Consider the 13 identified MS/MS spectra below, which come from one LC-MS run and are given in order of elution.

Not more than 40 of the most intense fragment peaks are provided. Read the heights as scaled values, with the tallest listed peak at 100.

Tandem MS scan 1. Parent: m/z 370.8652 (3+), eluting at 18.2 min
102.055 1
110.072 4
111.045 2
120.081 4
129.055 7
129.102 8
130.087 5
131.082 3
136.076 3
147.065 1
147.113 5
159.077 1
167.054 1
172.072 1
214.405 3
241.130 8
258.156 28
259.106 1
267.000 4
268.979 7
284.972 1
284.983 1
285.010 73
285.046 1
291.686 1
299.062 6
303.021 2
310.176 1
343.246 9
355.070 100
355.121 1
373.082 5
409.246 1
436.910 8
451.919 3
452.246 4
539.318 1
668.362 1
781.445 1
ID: ASGNLETKYK, high, 90%
PTMs: none; Monoisotopic mass: 1109.5717 Da; Explained intensity: 10%; Cleavages seen: 6 of 9; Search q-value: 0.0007
Labelled peaks: 147.113 y1 +K; 310.176 y2 +Y; 539.318 y4 +TK; 668.362 y5 +E; 781.445 y6 +L; 159.077 b2 +AS; 129.102 y1-H2O; 130.087 y1-NH3; 131.082 a2; 102.055 immonium E; 136.076 immonium Y

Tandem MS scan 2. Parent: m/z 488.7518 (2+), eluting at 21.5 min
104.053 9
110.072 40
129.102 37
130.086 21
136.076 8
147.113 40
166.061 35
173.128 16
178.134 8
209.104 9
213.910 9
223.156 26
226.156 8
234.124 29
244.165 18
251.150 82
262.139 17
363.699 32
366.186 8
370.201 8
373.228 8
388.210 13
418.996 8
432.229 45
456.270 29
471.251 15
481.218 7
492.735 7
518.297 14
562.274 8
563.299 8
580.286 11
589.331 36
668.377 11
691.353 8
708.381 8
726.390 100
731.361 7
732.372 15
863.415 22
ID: LGDQSVETK, high, 90%
PTMs: none; Monoisotopic mass: 975.4873 Da; Explained intensity: 16%; Cleavages seen: 4 of 8; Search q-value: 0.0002
Labelled peaks: 147.113 y1 +K; 563.299 y5; 691.353 y6 +Q; 863.415 y8 +GD; 129.102 y1-H2O; 130.086 y1-NH3

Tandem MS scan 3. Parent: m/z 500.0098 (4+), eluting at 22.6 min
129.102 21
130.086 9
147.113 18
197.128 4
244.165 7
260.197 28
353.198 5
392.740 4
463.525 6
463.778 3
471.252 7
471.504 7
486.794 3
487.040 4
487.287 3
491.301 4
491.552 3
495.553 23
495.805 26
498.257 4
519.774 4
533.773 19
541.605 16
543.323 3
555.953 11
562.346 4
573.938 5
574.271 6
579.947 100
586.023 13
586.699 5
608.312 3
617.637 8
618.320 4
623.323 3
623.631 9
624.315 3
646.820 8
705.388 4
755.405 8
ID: DSGTRRPPGAAPESSRDLK, high, 90%
PTMs: none; Monoisotopic mass: 1996.0086 Da; Explained intensity: 60%; Cleavages seen: 7 of 18; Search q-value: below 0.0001
Labelled peaks: 147.113 y1 +K; 260.197 y2 +L; 705.388 y6; 353.198 y6(2+); 471.252 y18(4+); 498.257 b10(2+); 533.773 b11(2+) +A; 646.820 b13(2+) +PE; 541.605 b16(3+) +SSR; 579.947 b17(3+) +D; 617.637 b18(3+) +L; 129.102 y1-H2O; 130.086 y1-NH3; 471.504 y18(4+) isotope

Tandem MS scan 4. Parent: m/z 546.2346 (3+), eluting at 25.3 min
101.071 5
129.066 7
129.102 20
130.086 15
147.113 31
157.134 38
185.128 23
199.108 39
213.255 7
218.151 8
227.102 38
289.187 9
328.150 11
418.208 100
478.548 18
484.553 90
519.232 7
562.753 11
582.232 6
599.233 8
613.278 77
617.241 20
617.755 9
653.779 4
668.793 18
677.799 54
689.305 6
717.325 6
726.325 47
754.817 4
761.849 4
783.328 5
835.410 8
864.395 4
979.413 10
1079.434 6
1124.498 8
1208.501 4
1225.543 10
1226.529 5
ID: AGGDSGNVDDDCERVK, high, 90%
PTMs: none; Monoisotopic mass: 1635.6795 Da; Explained intensity: 15%; Cleavages seen: 6 of 15; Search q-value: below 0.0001
Labelled peaks: 147.113 y1 +K; 864.395 y7; 979.413 y8 +D; 668.793 y12(2+); 754.817 y14(2+) +GD; 783.328 y15(2+) +G; 129.066 b2 +AG; 129.102 y1-H2O; 130.086 y1-NH3; 101.071 a2

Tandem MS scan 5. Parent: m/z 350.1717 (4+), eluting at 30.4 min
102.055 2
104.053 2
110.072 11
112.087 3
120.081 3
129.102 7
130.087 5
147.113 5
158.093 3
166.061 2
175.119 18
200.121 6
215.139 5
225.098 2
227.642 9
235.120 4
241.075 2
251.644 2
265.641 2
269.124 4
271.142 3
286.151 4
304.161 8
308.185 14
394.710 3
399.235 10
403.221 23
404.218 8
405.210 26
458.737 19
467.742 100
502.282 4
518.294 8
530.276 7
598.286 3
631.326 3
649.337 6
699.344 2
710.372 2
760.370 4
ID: TPHCFLTGHGAEK, high, 90%
PTMs: none; Monoisotopic mass: 1396.6558 Da; Explained intensity: 14%; Cleavages seen: 5 of 12; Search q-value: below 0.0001
Labelled peaks: 147.113 y1 +K; 404.218 y4 +GAE; 271.142 y5(2+) +H; 598.286 y6 +G; 699.344 y7 +T; 129.102 y1-H2O; 130.087 y1-NH3; 102.055 immonium E; 110.072 immonium H; 120.081 immonium F

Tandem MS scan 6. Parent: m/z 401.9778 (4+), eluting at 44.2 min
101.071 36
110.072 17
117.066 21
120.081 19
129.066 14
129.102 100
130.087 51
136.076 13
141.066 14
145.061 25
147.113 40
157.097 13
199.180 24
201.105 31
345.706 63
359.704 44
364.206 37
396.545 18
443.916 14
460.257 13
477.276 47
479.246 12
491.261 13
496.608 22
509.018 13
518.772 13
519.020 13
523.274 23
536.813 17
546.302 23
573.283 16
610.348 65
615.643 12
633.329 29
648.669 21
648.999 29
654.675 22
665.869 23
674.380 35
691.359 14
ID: VGTQFIRGISGGERK, very high, 99%
PTMs: none; Monoisotopic mass: 1603.8794 Da; Explained intensity: 42%; Cleavages seen: 7 of 14; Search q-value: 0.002
Labelled peaks: 147.113 y1 +K; 546.302 y5; 633.329 y6 +S; 536.813 y10(2+); 610.348 y11(2+) +F; 674.380 y12(2+) +Q; 157.097 b2 +VG; 130.087 y1-NH3; 665.869 y12-NH3(2+); 129.102 a2; 101.071 immonium Q; 120.081 immonium F

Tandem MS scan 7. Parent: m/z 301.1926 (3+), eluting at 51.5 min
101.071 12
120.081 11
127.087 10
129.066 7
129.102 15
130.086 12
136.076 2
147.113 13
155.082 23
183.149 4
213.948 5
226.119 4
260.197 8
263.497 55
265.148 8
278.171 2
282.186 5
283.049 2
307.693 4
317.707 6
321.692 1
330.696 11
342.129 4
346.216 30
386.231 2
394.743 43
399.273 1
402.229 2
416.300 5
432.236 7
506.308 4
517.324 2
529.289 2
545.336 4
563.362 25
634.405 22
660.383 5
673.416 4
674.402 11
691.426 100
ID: LPGAFRLK, very high, 99%
PTMs: none; Monoisotopic mass: 900.5545 Da; Explained intensity: 88%; Cleavages seen: 7 of 7; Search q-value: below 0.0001
Labelled peaks: 147.113 y1 +K; 260.197 y2 +L; 416.300 y3 +R; 563.362 y4 +F; 282.186 y4(2+); 634.405 y5 +A; 317.707 y5(2+); 691.426 y6 +G; 346.216 y6(2+); 394.743 y7(2+) +P; 263.497 y7(3+); 321.692 b6(2+); 129.102 y1-H2O; 130.086 y1-NH3; 399.273 y3-NH3; 674.402 y6-NH3; 386.231 y7-NH3(2+); 183.149 a2; 101.071 GA-CO internal; 127.087 PG-CO internal; 129.066 GA internal; 155.082 PG internal; 226.119 PGA internal; 432.236 GAFR internal; 529.289 PGAFR internal; 120.081 immonium F

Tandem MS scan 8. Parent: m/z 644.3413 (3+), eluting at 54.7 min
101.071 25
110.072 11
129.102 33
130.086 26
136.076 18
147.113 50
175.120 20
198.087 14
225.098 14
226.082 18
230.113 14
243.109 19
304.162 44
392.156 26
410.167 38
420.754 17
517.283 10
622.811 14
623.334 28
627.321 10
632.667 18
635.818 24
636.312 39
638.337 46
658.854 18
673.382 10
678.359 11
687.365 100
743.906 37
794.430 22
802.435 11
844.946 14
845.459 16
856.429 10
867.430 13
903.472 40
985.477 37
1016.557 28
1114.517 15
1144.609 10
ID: QNTTLGATQLTERPACVK, very high, 99%
PTMs: none; Monoisotopic mass: 1929.9942 Da; Explained intensity: 59%; Cleavages seen: 12 of 17; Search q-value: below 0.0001
Labelled peaks: 147.113 y1 +K; 517.283 y5; 673.382 y6 +R; 903.472 y8 +TE; 1016.557 y9 +L; 1144.609 y10 +Q; 623.334 y11(2+) +T; 658.854 y12(2+) +A; 687.365 y13(2+) +G; 743.906 y14(2+) +L; 794.430 y15(2+) +T; 844.946 y16(2+) +T; 243.109 b2 +QN; 129.102 y1-H2O; 130.086 y1-NH3; 678.359 y13-H2O(2+); 225.098 b2-H2O; 226.082 b2-NH3; 101.071 a1; 638.337 precursor-H2O(3+); 230.113 TQ internal

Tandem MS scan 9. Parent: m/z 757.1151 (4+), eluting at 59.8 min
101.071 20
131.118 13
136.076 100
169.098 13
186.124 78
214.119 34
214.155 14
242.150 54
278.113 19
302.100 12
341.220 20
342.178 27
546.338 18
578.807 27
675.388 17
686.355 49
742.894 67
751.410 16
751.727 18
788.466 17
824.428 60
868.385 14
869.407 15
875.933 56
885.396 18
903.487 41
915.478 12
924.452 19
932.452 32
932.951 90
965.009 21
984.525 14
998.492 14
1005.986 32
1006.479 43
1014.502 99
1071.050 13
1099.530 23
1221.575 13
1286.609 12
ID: NVQLEDEGIYNCYITNPPDRHRGHGK, high, 90%
PTMs: none; Monoisotopic mass: 3024.4261 Da; Explained intensity: 61%; Cleavages seen: 11 of 25; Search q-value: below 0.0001
Labelled peaks: 578.807 y10(2+); 686.355 y12(2+) +TN; 742.894 y13(2+) +I; 824.428 y14(2+) +Y; 875.933 y15(2+) +C; 932.951 y16(2+) +N; 1099.530 y19(2+) +GIY; 1221.575 y21(2+) +DE; 214.119 b2 +NV; 342.178 b3 +Q; 885.396 b8; 186.124 a2; 214.155 QL-CO internal; 242.150 QL internal; 278.113 YN internal; 302.100 DEG internal; 341.220 VQL internal; 101.071 immonium Q; 136.076 immonium Y

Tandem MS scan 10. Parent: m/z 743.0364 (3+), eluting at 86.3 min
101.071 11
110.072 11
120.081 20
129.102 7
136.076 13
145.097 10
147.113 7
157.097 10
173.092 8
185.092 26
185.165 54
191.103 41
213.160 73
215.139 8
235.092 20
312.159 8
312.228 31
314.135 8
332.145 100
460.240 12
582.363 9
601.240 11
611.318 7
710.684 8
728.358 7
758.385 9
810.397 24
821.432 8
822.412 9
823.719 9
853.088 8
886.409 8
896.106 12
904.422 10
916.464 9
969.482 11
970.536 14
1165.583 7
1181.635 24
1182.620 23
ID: LVFPERIDPNPVDSQSTPSE, high, 90%
PTMs: none; Monoisotopic mass: 2226.0804 Da; Explained intensity: 52%; Cleavages seen: 5 of 19; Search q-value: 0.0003
Labelled peaks: 235.092 y2 +SE; 332.145 y3 +P; 213.160 b2 +LV; 970.536 b8; 1181.635 b10 +PN; 314.135 y3-H2O; 185.165 a2; 157.097 PS-CO internal; 185.092 PS internal; 611.318 PERID internal; 101.071 immonium Q; 120.081 immonium F

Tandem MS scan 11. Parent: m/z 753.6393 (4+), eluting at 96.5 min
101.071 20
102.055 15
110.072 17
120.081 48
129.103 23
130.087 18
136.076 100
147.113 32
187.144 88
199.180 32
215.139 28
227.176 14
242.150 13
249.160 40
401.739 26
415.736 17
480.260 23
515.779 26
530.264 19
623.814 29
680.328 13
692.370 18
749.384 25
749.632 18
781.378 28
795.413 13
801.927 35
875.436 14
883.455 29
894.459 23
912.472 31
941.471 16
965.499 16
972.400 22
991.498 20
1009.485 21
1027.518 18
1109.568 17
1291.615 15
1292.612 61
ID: YIFRLHEATDYPWRPALSPFEFQK, high, 90%
PTMs: none; Monoisotopic mass: 3010.5130 Da; Explained intensity: 55%; Cleavages seen: 8 of 23; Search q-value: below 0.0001
Labelled peaks: 147.113 y1 +K; 795.413 y6; 801.927 y13(2+); 883.455 y14(2+) +Y; 991.498 y16(2+) +TD; 912.472 y22(3+); 415.736 b6(2+); 480.260 b7(2+) +E; 515.779 b8(2+) +A; 623.814 b10(2+) +TD; 129.103 y1-H2O; 130.087 y1-NH3; 680.328 y5-H2O; 249.160 a2; 749.384 precursor-NH3(4+); 101.071 immonium Q; 102.055 immonium E; 110.072 immonium H; 120.081 immonium F; 136.076 immonium Y; 749.632 precursor-NH3(4+) isotope

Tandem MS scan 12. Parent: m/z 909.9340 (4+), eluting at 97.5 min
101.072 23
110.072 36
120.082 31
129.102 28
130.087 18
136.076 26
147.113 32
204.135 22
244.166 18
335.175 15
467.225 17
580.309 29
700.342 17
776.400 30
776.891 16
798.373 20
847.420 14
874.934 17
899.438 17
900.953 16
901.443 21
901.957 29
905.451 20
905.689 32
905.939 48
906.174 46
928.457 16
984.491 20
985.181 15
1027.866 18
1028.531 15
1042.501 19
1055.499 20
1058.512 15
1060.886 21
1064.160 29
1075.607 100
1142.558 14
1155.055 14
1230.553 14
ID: QRPRGFGFITFEDEQSVDQAVNMHFHDIMGK, high, 90%
PTMs: none; Monoisotopic mass: 3635.7038 Da; Explained intensity: 45%; Cleavages seen: 10 of 30; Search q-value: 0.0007
Labelled peaks: 147.113 y1 +K; 204.135 y2 +G; 335.175 y3 +M; 700.342 y6 +HDI; 847.420 y7 +F; 984.491 y8 +H; 467.225 y12(3+); 776.400 b13(2+); 1055.499 b18(2+); 1155.055 b20(2+) +QA; 129.102 y1-H2O; 130.087 y1-NH3; 905.939 y16-H2O(2+); 1230.553 y21-NH3(2+); 101.072 a1; 905.689 precursor-NH3(4+); 110.072 immonium H; 120.082 immonium F

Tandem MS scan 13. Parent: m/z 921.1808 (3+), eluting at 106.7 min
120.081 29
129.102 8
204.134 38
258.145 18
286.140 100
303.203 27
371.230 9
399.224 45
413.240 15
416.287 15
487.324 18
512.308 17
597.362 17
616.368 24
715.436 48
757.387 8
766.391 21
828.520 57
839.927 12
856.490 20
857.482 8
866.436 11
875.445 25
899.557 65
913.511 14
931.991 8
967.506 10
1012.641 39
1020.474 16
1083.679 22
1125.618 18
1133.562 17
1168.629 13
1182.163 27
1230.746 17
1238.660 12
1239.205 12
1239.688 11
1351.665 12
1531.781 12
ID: DGLILTSRGPGTSFEFALAIVEALVGK, very high, 99%
PTMs: none; Monoisotopic mass: 2760.5062 Da; Explained intensity: 89%; Cleavages seen: 17 of 26; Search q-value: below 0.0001
Labelled peaks: 204.134 y2 +GK; 303.203 y3 +V; 416.287 y4 +L; 487.324 y5 +A; 616.368 y6 +E; 715.436 y7 +V; 828.520 y8 +I; 899.557 y9 +A; 1012.641 y10 +L; 1083.679 y11 +A; 1230.746 y12 +F; 1125.618 y22(2+); 1182.163 y23(2+) +L; 286.140 b3 +DGL; 399.224 b4 +I; 512.308 b5 +L; 856.490 b8 +TSR; 913.511 b9 +G; 1168.629 b12 +PGT; 1531.781 b15 +SFE; 766.391 b15(2+); 839.927 b16(2+) +F; 875.445 b17(2+) +A; 931.991 b18(2+) +L; 967.506 b19(2+) +A; 129.102 y1-H2O; 757.387 b15-H2O(2+); 866.436 b17-H2O(2+); 258.145 a3; 371.230 a4; 413.240 AIVE internal; 120.081 immonium F

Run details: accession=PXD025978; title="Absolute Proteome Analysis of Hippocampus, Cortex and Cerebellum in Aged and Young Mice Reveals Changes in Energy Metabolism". Taxon: Mus musculus. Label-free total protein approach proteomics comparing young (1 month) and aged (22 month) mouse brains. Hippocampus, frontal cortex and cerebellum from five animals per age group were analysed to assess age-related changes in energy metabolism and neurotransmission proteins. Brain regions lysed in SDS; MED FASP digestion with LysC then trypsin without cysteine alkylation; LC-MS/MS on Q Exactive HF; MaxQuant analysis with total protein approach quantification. Recorded for this sample: strain: C57BL/10J; extract: SDS lysate, MED FASP LysC and trypsin digest. Enzyme: trypsin. Mass spectrometer Q Exactive HF, fragmentation HCD.